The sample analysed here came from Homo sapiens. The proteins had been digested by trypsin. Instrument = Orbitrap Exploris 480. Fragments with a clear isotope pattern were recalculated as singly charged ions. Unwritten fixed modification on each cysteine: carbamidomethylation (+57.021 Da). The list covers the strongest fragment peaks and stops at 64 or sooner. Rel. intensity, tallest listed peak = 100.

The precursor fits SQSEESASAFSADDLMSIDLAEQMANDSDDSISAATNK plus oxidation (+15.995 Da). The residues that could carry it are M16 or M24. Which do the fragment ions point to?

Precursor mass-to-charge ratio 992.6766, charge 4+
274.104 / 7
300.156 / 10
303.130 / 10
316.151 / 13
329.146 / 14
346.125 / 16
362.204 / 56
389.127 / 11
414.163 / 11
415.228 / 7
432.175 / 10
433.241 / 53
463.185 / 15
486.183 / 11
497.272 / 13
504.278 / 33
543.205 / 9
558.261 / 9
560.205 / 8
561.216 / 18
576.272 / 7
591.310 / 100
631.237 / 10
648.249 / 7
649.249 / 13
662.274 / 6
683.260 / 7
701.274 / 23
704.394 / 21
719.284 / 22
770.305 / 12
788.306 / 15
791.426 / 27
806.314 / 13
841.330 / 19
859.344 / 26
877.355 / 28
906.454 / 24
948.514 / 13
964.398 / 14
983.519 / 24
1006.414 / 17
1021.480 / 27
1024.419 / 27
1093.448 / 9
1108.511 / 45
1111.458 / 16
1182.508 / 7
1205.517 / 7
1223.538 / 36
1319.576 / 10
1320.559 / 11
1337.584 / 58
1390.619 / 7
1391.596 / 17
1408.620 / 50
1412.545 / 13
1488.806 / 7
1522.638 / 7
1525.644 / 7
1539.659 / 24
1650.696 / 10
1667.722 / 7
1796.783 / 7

The modification sits at M16, so the peptide is SQSEESASAFSADDLM[Oxidation]SIDLAEQMANDSDDSISAATNK. Take y15 at 1539.659 and y16 at 1667.722: this evidence fits M16 and not M24.

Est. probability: 0.98
Fragment matches: 274.104 SAD internal, 300.156 DLA internal, 303.130 b3, 316.151 SID internal, 329.146 AEQ internal, 346.125 SEE internal, 362.204 y3, 389.127 SADD internal, 414.163 b4-H2O, 415.228 y4-H2O, 432.175 b4, 433.241 y4, 463.185 DLM[Oxidation]S internal, 504.278 y5, 543.205 b5-H2O, 561.216 b5, 591.310 y6, 648.249 b6, 701.274 b7-H2O, 704.394 y7, 719.284 b7, 788.306 b8-H2O, 791.426 y8, 806.314 b8, 859.344 b9-H2O, 877.355 b9, 906.454 y9, 1006.414 b10-H2O, 1021.480 y10, 1024.419 b10, 1093.448 b11-H2O, 1108.511 y11, 1111.458 b11, 1205.517 y12-H2O, 1223.538 y12, 1319.576 y13-H2O, 1320.559 y13-NH3, 1337.584 y13, 1390.619 y14-H2O, 1391.596 y14-NH3, 1408.620 y14, 1412.545 b14, 1522.638 y15-NH3, 1539.659 y15, 1650.696 y16-NH3, 1667.722 y16